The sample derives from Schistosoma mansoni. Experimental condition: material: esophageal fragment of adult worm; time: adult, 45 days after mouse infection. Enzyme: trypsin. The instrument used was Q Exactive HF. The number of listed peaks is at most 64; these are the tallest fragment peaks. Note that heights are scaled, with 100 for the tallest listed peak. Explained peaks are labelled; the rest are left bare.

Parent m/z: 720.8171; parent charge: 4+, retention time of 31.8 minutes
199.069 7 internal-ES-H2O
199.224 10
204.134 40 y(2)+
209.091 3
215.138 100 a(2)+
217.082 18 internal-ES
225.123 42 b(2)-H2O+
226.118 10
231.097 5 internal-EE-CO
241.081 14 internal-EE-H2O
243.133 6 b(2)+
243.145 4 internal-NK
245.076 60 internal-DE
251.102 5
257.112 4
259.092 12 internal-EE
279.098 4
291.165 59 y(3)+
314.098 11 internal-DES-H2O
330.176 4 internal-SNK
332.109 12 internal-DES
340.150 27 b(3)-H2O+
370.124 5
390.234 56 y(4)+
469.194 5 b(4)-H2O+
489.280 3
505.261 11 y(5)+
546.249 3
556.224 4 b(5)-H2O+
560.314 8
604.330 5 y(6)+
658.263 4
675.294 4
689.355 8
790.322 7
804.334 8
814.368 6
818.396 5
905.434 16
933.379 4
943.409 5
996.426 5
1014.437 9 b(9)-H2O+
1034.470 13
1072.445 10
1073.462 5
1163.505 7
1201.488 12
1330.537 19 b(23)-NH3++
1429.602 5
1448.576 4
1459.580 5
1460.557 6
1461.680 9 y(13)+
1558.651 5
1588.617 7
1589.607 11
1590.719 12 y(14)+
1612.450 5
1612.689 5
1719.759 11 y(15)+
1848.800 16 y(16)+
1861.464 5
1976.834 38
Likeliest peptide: EIDESSNKEEEEEEQERGEVDVSGK
Conf.: 90%
Also possible: n/a
PTMs: none
Calculated monoisotopic mass: 2879.2428 Da
Intensity explained: 68%
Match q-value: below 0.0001
Precursor neutral mass: 2879.239 Da
Order not fixed by the main ion series: E1-I2, D3-E9, E13-E19, G24-K25
Probable second peptide in the scan: YDEESEEASNLR/2 at m/z 721.30, with b(2)+ at 279.098, y(4)+ at 489.280, y(5)+ at 560.314, y(6)+ at 689.355, y(7)+ at 818.396, y(8)+ at 905.434, y(9)+ at 1034.470